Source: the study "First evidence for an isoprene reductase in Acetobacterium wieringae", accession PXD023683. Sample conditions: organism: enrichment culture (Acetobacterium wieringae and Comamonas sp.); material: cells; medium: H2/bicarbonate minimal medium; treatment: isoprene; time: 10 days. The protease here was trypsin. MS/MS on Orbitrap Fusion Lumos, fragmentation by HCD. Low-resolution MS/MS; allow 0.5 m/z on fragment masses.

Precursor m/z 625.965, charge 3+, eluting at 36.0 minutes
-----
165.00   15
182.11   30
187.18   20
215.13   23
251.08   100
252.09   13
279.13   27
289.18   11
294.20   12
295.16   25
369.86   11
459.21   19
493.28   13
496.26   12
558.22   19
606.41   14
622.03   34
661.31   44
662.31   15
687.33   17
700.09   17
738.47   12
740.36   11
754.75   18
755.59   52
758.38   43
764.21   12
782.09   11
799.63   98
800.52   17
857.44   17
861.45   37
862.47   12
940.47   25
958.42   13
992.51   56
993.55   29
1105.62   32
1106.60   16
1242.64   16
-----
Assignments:
m/z 289.18: y(2)
m/z 661.31: y(5)
m/z 861.45: y(7)
m/z 992.51: y(8)
m/z 1105.62: y(9)
m/z 1242.64: y(10)
m/z 622.03: y(10)++
m/z 700.09: y(12)++
m/z 764.21: y(13)++
m/z 799.63: y(14)++
m/z 279.13: b(2)
m/z 251.08: a(2)
m/z 662.31: y(5) M+1
m/z 862.47: y(7) M+1
m/z 993.55: y(8) M+1
m/z 1106.60: y(9) M+1
Likeliest peptide: DYAQGVHIMSLGWENR - confident, 99%
PTMs: none
Molecular formula: C82H122N24O25S
Bond coverage: 9 of 15
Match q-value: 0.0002
Precursor neutral mass: 1874.873 Da